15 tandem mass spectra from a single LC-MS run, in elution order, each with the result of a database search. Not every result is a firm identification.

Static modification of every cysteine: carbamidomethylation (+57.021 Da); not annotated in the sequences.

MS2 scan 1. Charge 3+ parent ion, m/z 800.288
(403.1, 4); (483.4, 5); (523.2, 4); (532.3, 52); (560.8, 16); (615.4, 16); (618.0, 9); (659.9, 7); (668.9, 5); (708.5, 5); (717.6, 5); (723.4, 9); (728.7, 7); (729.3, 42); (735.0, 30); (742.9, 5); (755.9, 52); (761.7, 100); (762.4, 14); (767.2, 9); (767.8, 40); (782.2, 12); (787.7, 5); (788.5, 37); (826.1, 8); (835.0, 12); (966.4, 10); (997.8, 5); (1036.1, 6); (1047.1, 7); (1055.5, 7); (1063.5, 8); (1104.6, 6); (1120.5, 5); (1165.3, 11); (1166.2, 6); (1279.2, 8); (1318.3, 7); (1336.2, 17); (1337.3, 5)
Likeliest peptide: T(ph)EARSS(ph)DEENGPPSS(ph)PDLDR
P(correct): 0.25
Competing matches: T(ph)EARS(ph)SDEENGPPSS(ph)PDLDR - 0.25; TEARS(ph)S(ph)DEENGPPSS(ph)PDLDR - 0.25; anything else - 0.25
Localization is not certain.
Peaks accounted for (best match): 403.1 -> y3, 483.4 -> y9-H3PO4 2+, 532.3 -> y9 2+, 560.8 -> y10 2+, 615.4 -> y5, 618.0 -> y11 2+, 717.6 -> b12 2+, 767.8 -> precursor-H3PO4 3+, 782.2 -> y6, 966.4 -> y8, 1055.5 -> b18 2+, 1063.5 -> y9, 1120.5 -> y10, 1165.3 -> b9, 1166.2 -> b9 isotope, 1279.2 -> b10, 1318.3 -> b11-H2O, 1336.2 -> b11, 1337.3 -> b11 isotope

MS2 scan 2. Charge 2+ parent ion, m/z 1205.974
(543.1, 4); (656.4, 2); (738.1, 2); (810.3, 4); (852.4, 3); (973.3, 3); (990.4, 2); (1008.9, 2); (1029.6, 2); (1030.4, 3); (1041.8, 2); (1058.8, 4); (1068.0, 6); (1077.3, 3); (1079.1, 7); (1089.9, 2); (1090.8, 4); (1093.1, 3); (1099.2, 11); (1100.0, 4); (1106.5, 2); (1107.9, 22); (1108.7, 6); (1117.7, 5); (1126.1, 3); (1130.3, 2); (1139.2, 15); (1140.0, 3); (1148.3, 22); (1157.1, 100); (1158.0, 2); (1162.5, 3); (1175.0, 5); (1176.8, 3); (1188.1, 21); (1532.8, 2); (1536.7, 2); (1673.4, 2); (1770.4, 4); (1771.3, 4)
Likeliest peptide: SS(ph)PKEEVAS(ph)EPEEAAS(ph)PTTPK
P(correct): 0.75
Competing matches: S(ph)SPKEEVAS(ph)EPEEAAS(ph)PTTPK - 0.05; anything else - 0.20
Localization is not certain.
Peaks accounted for (best match): 543.1 -> y5, 738.1 -> b6, 810.3 -> b8-H3PO4, 852.4 -> y8, 1079.1 -> y19 2+, 1106.5 -> b10-H3PO4, 1157.1 -> precursor-H3PO4 2+, 1162.5 -> y20 2+, 1532.8 -> b14-H3PO4, 1770.4 -> b16-H3PO4, 1771.3 -> b16-H3PO4 isotope

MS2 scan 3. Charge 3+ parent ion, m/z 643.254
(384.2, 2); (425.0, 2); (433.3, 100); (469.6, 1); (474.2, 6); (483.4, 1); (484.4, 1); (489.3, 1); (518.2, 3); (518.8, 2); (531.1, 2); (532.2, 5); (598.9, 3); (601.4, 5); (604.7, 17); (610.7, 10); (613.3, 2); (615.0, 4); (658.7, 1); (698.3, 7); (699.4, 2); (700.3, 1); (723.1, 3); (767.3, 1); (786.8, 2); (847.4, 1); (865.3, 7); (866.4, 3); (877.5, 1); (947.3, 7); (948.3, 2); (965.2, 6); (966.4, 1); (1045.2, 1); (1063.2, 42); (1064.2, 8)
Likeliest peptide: TS(ph)SKESS(ph)PVPS(ph)PTLDR
P(correct): 0.35
Competing matches: T(ph)SSKESS(ph)PVPS(ph)PTLDR - 0.25; TSS(ph)KESS(ph)PVPS(ph)PTLDR - 0.25
Localization is not certain.
Peaks accounted for (best match): 433.3 -> y7 2+, 601.4 -> y5, 610.7 -> precursor-H3PO4 3+, 723.1 -> y12 2+, 767.3 -> y7-H3PO4, 786.8 -> y13 2+, 865.3 -> y7, 965.2 -> b9-H3PO4, 966.4 -> b9-H3PO4 isotope, 1063.2 -> b9, 1064.2 -> b9 isotope

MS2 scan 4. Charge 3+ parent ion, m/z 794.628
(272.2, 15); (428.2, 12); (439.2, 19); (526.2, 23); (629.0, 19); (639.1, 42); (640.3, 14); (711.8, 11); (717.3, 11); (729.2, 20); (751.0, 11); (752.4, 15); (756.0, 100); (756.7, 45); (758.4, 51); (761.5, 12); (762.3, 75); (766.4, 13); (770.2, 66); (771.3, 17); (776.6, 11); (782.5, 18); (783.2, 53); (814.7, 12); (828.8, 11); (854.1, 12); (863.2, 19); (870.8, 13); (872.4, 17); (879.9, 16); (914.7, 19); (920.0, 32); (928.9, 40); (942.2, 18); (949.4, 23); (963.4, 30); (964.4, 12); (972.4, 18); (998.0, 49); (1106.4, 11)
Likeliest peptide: ASS(ph)PHS(ph)PPGAGSSCTAMISS(ph)PR
P(correct): 0.50
Competing matches: AS(ph)S(ph)PHSPPGAGSSCTAMISS(ph)PR - 0.15; AS(ph)SPHS(ph)PPGAGSSCTAMISS(ph)PR - 0.15; anything else - 0.20
Localization is not certain.
Peaks accounted for (best match): 272.2 -> y2, 428.2 -> y4-H3PO4, 439.2 -> y3, 526.2 -> y4, 629.0 -> b6-H3PO4, 639.1 -> y5, 640.3 -> y5 isotope, 711.8 -> b14-H2O 2+, 762.3 -> precursor-H3PO4 3+, 770.2 -> y6, 828.8 -> y16 2+, 863.2 -> b17-H2O 2+ or y17-H3PO4 2+, 872.4 -> b17 2+, 879.9 -> b18-H3PO4 2+, 920.0 -> b18-H2O 2+, 928.9 -> b18 2+, 942.2 -> y8, 963.4 -> b19-H2O 2+, 972.4 -> b19 2+, 1106.4 -> b11

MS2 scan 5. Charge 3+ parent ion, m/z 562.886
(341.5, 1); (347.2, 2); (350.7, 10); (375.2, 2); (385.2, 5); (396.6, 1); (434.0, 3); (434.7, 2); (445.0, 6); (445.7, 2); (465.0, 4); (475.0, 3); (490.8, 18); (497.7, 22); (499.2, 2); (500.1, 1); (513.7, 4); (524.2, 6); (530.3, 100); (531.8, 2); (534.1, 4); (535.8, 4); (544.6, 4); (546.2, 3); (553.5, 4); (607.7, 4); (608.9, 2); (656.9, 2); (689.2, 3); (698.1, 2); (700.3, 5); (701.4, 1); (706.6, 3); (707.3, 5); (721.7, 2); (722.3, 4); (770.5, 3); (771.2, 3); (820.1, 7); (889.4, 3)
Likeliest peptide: RS(ph)SS(ph)ELS(ph)PEVVEK
P(correct): 0.45
Competing matches: RS(ph)S(ph)SELS(ph)PEVVEK - 0.40; RSS(ph)S(ph)ELS(ph)PEVVEK - 0.10
Localization is not certain.
Peaks accounted for (best match): 350.7 -> y6 2+, 385.2 -> y7-H3PO4 2+, 445.0 -> b7-H3PO4 2+, 490.8 -> y8 2+, 530.3 -> precursor-H3PO4 3+, 700.3 -> y6, 701.4 -> y6 isotope, 707.3 -> b5, 820.1 -> b6

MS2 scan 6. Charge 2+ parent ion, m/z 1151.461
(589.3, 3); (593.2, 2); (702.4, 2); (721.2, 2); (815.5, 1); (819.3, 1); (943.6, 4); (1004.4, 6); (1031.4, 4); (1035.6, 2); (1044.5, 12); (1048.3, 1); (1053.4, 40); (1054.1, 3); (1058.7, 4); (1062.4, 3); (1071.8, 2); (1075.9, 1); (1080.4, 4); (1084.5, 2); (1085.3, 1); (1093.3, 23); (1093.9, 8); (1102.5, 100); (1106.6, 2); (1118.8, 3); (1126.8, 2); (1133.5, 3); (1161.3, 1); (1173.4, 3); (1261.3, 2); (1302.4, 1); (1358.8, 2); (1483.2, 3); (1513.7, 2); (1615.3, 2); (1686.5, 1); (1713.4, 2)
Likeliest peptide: S(ph)RTS(ph)VQT(ph)EDDQLIAGQSAR
P(correct): 0.45
Competing matches: S(ph)RT(ph)SVQT(ph)EDDQLIAGQSAR - 0.25; SRT(ph)S(ph)VQT(ph)EDDQLIAGQSAR - 0.25
Localization is not certain.
Peaks accounted for (best match): 589.3 -> y6, 593.2 -> b5-H3PO4, 702.4 -> y7, 721.2 -> b6-H3PO4, 943.6 -> y9, 1031.4 -> b8-H3PO4, 1058.7 -> y10, 1102.5 -> precursor-H3PO4 2+, 1173.4 -> y11, 1261.3 -> b10-H3PO4, 1513.7 -> y14-H3PO4, 1686.5 -> b14-H3PO4

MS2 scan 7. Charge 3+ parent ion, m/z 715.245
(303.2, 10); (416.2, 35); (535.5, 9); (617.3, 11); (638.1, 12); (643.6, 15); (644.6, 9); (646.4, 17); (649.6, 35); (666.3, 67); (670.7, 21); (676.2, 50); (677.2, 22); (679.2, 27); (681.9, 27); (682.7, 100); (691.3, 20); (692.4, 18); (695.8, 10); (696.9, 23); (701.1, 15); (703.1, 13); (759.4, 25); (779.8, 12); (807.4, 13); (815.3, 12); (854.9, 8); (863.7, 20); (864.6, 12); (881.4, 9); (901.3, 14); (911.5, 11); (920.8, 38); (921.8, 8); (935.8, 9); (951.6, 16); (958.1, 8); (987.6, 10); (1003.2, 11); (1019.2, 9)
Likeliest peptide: T(ph)SSDDES(ph)EEDEDDLLQR picked at isotope +1
P(correct): 0.25
Competing matches: TS(ph)SDDES(ph)EEDEDDLLQR picked at isotope +1 - 0.20; TSS(ph)DDES(ph)EEDEDDLLQR picked at isotope +1 - 0.20; T(ph)SS(ph)DDESEEDEDDLLQR picked at isotope +1 - 0.05; anything else - 0.30
Localization is not certain.
Peaks accounted for (best match): 303.2 -> y2, 416.2 -> y3, 617.3 -> b6-H3PO4, 643.6 -> b11-H3PO4 2+, 682.7 -> precursor-H3PO4 3+, 701.1 -> b12-H3PO4 2+, 759.4 -> y6, 815.3 -> b14-H3PO4 2+, 920.8 -> b15 2+, 935.8 -> b16-H3PO4 2+

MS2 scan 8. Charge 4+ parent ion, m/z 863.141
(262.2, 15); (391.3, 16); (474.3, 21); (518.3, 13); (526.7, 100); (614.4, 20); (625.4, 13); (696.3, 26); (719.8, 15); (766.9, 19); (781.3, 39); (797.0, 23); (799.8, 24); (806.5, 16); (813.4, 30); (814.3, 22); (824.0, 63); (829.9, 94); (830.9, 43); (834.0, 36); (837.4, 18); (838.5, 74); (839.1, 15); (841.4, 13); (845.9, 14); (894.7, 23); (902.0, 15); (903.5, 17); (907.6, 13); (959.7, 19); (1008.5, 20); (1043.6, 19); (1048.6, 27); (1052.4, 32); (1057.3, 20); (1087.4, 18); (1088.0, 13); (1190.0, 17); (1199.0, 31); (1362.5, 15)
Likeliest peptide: AQSTNQTQTDSLSPS(ph)PNPVS(ph)PVPLNNPTSGPR picked at isotope +1
P(correct): 0.40
Competing matches: AQSTNQTQTDSLS(ph)PSPNPVS(ph)PVPLNNPTSGPR picked at isotope +1 - 0.10; anything else - 0.50
Localization is not certain.
Peaks accounted for (best match): 474.3 -> a5, 526.7 -> y10 2+, 614.4 -> y6, 806.5 -> y15 2+, 813.4 -> b16-H3PO4 2+, 838.5 -> precursor-H3PO4 4+, 841.4 -> b8-H2O, 1008.5 -> b19-H2O 2+, 1052.4 -> y10, 1087.4 -> y20 2+, 1190.0 -> b22-H2O 2+, 1199.0 -> b22 2+, 1362.5 -> b13

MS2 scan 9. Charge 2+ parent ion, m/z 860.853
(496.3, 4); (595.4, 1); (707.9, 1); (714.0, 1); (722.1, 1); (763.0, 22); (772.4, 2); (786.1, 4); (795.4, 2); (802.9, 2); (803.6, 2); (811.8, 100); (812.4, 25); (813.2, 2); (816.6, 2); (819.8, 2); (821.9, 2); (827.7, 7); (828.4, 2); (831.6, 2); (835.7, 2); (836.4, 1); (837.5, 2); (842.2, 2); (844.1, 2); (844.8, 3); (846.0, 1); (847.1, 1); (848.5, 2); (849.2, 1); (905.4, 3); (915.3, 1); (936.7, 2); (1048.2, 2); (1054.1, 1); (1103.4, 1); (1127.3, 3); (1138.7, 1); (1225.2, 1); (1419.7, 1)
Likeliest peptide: T(ph)RS(ph)LS(ph)VEIVYEGK
P(correct): 0.85
Competing matches: anything else - 0.15
Peaks accounted for: 496.3 -> y4, 786.1 -> b6-H3PO4, 811.8 -> precursor-H3PO4 2+, 837.5 -> y7, 915.3 -> b7-H3PO4, 1127.3 -> b9-H3PO4, 1419.7 -> b11-H3PO4

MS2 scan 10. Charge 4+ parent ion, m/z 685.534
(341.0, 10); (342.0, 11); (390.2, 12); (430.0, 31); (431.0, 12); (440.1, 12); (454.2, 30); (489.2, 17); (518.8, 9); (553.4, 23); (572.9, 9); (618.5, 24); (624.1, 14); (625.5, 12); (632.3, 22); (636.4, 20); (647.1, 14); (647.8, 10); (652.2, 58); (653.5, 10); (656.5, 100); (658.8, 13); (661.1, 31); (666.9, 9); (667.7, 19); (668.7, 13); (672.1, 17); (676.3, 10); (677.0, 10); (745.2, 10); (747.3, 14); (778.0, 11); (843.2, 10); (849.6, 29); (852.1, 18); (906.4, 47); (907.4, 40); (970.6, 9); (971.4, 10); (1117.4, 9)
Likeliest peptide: LAALALASSENSS(ph)T(ph)PEECEEVNEK picked at isotope +1
P(correct): 0.25
Competing matches: LAALALASSENS(ph)ST(ph)PEECEEVNEK picked at isotope +1 - 0.20; LAALALAS(ph)SENSST(ph)PEECEEVNEK picked at isotope +1 - 0.15; LAALALASS(ph)ENSST(ph)PEECEEVNEK picked at isotope +1 - 0.10; anything else - 0.30
Localization is not certain.
Peaks accounted for (best match): 390.2 -> y3, 440.1 -> b5, 454.2 -> y7 2+, 489.2 -> y4, 518.8 -> y8 2+, 553.4 -> b6, 618.5 -> y5, 661.1 -> precursor-H3PO4 4+, 747.3 -> y6, 849.6 -> y13 2+, 852.1 -> b16 2+, 906.4 -> y14 2+

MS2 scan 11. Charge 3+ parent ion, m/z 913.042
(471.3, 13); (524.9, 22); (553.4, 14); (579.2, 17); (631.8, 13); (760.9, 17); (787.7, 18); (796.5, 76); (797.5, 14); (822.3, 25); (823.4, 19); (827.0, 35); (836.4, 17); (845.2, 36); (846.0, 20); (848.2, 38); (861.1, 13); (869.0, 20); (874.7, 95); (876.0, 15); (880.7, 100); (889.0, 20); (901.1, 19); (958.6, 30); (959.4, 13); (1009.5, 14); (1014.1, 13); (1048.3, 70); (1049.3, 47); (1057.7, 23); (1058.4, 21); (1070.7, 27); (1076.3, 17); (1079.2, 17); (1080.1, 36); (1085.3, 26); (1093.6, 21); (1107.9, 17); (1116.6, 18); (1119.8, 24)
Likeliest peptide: SRS(ph)PVDS(ph)PVPASMFAPEPSS(ph)PGAAR
P(correct): 0.55
Competing matches: SRS(ph)PVDS(ph)PVPASMFAPEPS(ph)SPGAAR - 0.10; S(ph)RSPVDS(ph)PVPASMFAPEPSS(ph)PGAAR - 0.10; S(ph)RS(ph)PVDSPVPASMFAPEPSS(ph)PGAAR - 0.05; anything else - 0.20
Localization is not certain.
Peaks accounted for (best match): 524.9 -> y10 2+, 760.9 -> b14-H3PO4 2+, 796.5 -> b15-H3PO4 2+, 822.3 -> y8, 827.0 -> y16 2+, 836.4 -> b15-H2O 2+, 845.2 -> b15 2+, 876.0 -> y18-H3PO4 2+, 880.7 -> precursor-H3PO4 3+, 958.6 -> b17 2+, 1048.3 -> y10, 1049.3 -> y10 isotope, 1085.3 -> b9

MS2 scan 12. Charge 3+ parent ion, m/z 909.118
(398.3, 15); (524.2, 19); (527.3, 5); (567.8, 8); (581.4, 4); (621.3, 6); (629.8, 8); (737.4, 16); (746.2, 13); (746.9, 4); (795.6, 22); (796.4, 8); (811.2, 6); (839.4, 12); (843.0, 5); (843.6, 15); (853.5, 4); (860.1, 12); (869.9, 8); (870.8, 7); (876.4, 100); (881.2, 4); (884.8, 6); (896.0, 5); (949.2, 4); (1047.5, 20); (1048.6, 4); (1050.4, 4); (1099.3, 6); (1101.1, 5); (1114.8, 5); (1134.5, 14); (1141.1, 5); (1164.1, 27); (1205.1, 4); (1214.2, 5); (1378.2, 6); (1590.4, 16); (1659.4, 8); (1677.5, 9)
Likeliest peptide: TPVPAVS(ph)PGS(ph)PEVLVSPPQVVEPPGK picked at isotope +1
P(correct): 0.60
Competing matches: T(ph)PVPAVSPGS(ph)PEVLVSPPQVVEPPGK picked at isotope +1 - 0.15; T(ph)PVPAVS(ph)PGSPEVLVSPPQVVEPPGK picked at isotope +1 - 0.10
Localization is not certain.
Peaks accounted for (best match): 398.3 -> y4, 524.2 -> y10 2+, 567.8 -> y11 2+, 737.4 -> b14-H2O 2+, 746.2 -> b14 2+, 795.6 -> b15 2+, 811.2 -> b8-H2O, 839.4 -> b16 2+, 853.5 -> y8, 876.4 -> precursor-H3PO4 3+, 1047.5 -> y10, 1048.6 -> y10 isotope, 1099.3 -> b21 2+, 1114.8 -> b22-H3PO4 2+, 1134.5 -> y11, 1164.1 -> b22 2+, 1205.1 -> y23-H2O 2+, 1214.2 -> y23 2+, 1378.2 -> b13, 1590.4 -> b15, 1677.5 -> b16

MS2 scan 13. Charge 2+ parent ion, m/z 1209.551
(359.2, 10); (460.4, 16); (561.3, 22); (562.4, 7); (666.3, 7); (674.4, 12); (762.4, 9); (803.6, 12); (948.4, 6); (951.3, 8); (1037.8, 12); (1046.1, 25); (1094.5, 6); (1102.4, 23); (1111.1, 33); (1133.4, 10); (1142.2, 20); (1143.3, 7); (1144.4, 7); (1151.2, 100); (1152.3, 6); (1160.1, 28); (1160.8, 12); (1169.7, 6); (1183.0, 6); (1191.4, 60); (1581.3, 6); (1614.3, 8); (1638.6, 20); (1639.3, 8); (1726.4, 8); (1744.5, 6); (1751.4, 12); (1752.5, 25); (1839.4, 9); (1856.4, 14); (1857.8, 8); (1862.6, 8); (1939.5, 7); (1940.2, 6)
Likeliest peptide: LVNPLELGNSS(ph)S(ph)QDEITTPSR picked at isotope +1
P(correct): 0.35
Competing matches: LVNPLELGNS(ph)S(ph)SQDEITTPSR picked at isotope +1 - 0.35; LVNPLELGNS(ph)SS(ph)QDEITTPSR picked at isotope +1 - 0.20; anything else - 0.10
Localization is not certain.
Peaks accounted for (best match): 359.2 -> y3, 460.4 -> y4, 561.3 -> y5, 562.4 -> y5 isotope, 666.3 -> b6, 674.4 -> y6, 762.4 -> b7-NH3, 803.6 -> y7, 948.4 -> y17-H3PO4 2+, 1037.8 -> b10, 1046.1 -> y18 2+, 1160.1 -> precursor-H3PO4 2+, 1638.6 -> y14, 1726.4 -> b15-NH3, 1751.4 -> y15, 1862.6 -> y16-H2O

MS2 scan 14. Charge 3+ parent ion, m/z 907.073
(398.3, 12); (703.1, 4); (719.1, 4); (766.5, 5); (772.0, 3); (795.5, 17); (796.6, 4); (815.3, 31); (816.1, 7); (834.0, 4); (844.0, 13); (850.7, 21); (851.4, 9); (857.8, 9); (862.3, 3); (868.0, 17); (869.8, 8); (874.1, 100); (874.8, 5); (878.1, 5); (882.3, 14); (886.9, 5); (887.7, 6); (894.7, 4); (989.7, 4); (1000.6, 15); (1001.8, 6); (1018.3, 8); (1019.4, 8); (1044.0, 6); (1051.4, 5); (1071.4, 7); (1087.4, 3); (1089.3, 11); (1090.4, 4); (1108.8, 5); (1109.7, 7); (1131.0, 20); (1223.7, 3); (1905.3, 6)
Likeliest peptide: VDTAASSSWLAGS(ph)CS(ph)PVSPPVVDLR picked at isotope +1
P(correct): 0.80
Competing matches: VDTAASSSWLAGSCS(ph)PVS(ph)PPVVDLR picked at isotope +1 - 0.05; anything else - 0.15
Localization is not certain.
Peaks accounted for (best match): 398.3 -> y7 2+, 703.1 -> y12 2+, 719.1 -> b8, 766.5 -> y14-H3PO4 2+, 772.0 -> b15-H3PO4 2+, 795.5 -> y7, 796.6 -> y7 isotope, 815.3 -> y14 2+, 850.7 -> y15 2+, 874.1 -> precursor-H3PO4 3+, 882.3 -> y8, 1000.6 -> y17 2+, 1001.8 -> b19-H2O 2+, 1018.3 -> b10, 1044.0 -> y18 2+, 1071.4 -> b11-H2O, 1087.4 -> y19 2+, 1089.3 -> b11, 1090.4 -> b11 isotope, 1108.8 -> b21 2+, 1109.7 -> b22-H3PO4 2+, 1131.0 -> y20 2+, 1223.7 -> b24-H3PO4 2+

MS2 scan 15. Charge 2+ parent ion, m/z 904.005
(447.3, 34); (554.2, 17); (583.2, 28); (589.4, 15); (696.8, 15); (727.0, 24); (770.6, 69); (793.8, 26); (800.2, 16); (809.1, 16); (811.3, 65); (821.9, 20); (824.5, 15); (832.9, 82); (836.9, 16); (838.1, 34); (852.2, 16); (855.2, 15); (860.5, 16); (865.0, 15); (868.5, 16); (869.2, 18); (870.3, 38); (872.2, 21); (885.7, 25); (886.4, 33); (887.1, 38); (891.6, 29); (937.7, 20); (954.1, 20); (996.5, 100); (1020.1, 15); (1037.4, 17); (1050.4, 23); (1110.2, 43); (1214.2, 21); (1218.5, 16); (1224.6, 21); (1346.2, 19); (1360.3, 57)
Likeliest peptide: (carb)-VLVDINNPEPLIQTAK
P(correct): 0.40
Competing matches: anything else - 0.60
Peaks accounted for: 447.3 -> y4, 583.2 -> b5, 727.0 -> y13 2+, 770.6 -> y7, 811.3 -> b7, 832.9 -> y15 2+, 996.5 -> y9, 1037.4 -> b9, 1224.6 -> y11

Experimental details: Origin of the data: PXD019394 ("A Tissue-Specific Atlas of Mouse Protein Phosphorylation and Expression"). The sample was obtained from Mus musculus. Protease: trypsin. Setup: LTQ Orbitrap, CID. Expect fragment mass errors of up to 0.5 m/z.